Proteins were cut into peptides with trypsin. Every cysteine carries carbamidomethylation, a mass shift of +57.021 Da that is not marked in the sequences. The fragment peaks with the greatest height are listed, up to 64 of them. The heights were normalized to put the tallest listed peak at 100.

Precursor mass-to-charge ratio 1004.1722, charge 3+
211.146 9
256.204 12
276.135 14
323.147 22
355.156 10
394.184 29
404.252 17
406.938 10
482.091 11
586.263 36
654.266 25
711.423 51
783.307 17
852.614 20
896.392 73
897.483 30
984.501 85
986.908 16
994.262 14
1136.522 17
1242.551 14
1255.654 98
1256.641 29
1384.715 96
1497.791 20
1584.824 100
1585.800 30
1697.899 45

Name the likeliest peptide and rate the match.
GHQAMEEIFQAAISLEGTLSGEHGIGLSK
Estimated probability: 99%

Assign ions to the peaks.
1584.82,y16+
1255.65,y13+
1384.72,y14+
984.50,y10+
896.39,b8+
711.42,y7+
1697.90,y17+
586.26,b10++
897.48,y9+
394.18,b4+
654.27,b6+
323.15,b3+
1497.79,y15+
404.25,y4+
783.31,b7+
1242.55,b11+
276.14,int FQ

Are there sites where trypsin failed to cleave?
There are none.